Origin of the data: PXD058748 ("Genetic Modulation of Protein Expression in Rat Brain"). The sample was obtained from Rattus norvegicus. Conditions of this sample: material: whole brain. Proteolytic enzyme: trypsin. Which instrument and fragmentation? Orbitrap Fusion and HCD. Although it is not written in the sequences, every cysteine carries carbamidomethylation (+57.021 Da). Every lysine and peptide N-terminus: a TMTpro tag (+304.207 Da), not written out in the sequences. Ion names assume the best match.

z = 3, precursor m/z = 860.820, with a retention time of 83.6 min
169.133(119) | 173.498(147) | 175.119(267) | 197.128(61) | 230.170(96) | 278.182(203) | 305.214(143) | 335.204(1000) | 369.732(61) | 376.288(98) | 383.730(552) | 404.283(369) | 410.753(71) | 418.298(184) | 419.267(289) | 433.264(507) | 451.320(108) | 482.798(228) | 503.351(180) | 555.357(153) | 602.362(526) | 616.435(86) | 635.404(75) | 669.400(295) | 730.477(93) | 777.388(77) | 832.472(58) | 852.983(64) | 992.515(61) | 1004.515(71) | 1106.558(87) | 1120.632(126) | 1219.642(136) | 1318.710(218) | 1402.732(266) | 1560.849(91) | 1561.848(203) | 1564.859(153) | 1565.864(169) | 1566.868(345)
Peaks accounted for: y1 +R 175.119; y6 777.388; y8 +QV 1004.515; y12 1402.732; b1 +L 418.298; b2 +H 555.357; b2²⁺ 278.182; b3 +N 669.400; b3²⁺ 335.204; b4²⁺ +P 383.730; b5²⁺ +V 433.264; b6²⁺ +V 482.798; int PV-CO 169.133; int PV 197.128; cleaved tag 305.214
Best hit: LHNPVVLTPTTVQVTWTVDR [near certain]
Protein's organism: Rattus norvegicus
Measured neutral mass: 2579.438 Da